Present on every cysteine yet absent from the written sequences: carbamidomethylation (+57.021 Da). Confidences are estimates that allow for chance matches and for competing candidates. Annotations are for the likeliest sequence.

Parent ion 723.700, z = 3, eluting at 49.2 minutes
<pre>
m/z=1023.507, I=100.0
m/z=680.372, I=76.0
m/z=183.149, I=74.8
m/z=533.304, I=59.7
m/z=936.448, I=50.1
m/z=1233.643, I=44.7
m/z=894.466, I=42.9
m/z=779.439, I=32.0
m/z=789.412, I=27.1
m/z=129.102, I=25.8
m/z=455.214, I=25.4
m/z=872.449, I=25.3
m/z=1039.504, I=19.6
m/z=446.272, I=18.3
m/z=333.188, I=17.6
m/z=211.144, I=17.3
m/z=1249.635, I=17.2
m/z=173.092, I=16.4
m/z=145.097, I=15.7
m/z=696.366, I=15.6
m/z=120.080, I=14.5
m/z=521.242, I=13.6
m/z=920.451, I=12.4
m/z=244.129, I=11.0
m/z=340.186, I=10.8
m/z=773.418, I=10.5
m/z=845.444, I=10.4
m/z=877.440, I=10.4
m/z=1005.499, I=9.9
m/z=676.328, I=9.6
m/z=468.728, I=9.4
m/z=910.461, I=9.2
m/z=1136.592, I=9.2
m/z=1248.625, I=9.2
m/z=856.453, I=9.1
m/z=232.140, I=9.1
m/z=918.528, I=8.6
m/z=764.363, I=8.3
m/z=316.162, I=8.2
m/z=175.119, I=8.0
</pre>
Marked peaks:
m/z 120.080: imm. F
m/z 145.097: a2
m/z 173.092: b2
m/z 175.119: y1
m/z 183.149: internal PI-CO
m/z 211.144: internal PI
m/z 232.140: y2
m/z 244.129: internal DK
m/z 316.162: y3-NH3
m/z 333.188: y3
m/z 340.186: internal PIE
m/z 446.272: y4
m/z 455.214: internal PIED
m/z 468.728: b8++
m/z 521.242: internal P(ox)FLM(ox)
m/z 533.304: y5
m/z 676.328: b6
m/z 680.372: y6
m/z 779.439: y7
m/z 789.412: b7
m/z 845.444: y15-CH4SO++
m/z 872.449: b8-CH4SO
m/z 877.440: y15++
m/z 894.466: y8
m/z 936.448: b8
m/z 1005.499: y9-H2O
m/z 1023.507: y9
m/z 1136.592: y10
m/z 1233.643: y11
Top hit: ATDKP(ox)FLM(ox)PIEDVFSITGR
Chance of being right: 70%

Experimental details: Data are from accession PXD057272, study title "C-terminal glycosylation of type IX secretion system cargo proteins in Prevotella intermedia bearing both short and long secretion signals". The sample was obtained from Prevotella intermedia ATCC 25611 = DSM 20706. Recorded for this sample: strain: ATCC 25611; medium: brain-heart infusion and tryptic soy broth with hemin, vitamin K and cysteine; time: 24 h growth. The protein sample was treated with trypsin for digestion. Acquired on Orbitrap Fusion Lumos.